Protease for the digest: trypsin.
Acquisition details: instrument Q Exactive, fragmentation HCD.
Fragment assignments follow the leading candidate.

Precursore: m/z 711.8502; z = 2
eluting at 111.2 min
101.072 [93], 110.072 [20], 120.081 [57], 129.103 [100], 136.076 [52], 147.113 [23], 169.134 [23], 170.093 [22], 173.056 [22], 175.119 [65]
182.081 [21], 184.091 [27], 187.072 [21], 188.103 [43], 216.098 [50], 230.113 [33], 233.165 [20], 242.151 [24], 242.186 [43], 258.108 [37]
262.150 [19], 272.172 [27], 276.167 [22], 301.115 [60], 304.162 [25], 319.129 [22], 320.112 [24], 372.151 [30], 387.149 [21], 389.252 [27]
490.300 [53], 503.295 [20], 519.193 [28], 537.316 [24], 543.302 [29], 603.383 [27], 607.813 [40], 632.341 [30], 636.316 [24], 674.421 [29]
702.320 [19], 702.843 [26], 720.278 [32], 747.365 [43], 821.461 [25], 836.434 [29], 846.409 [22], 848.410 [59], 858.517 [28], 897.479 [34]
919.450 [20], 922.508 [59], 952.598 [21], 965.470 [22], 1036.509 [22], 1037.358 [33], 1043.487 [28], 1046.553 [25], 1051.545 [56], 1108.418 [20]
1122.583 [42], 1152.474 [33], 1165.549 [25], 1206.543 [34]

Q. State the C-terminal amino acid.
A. Arginine, written R.

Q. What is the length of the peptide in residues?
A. It contains 13 residues.

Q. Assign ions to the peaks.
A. 101.072 -> imm. Q; 173.056 -> b2; 175.119 -> y1; 276.167 -> y2; 301.115 -> b3; 372.151 -> b4; 389.252 -> y3; 490.300 -> y4; 603.383 -> y5; 674.421 -> y6; 702.843 -> precursor-H2O++; 821.461 -> y7; 922.508 -> y8; 1051.545 -> y9; 1122.583 -> y10

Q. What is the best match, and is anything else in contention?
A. GDQAETM(+15.99)ALTLTR, 99%

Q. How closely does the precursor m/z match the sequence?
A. m/z (calc) = 711.8483; error = +2.7 ppm.

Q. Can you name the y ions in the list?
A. y1, y2, y3, y4, y5, y6, y7, y8, y9 and y10.

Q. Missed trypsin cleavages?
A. No site was missed.

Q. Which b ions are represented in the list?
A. b2, b3 and b4.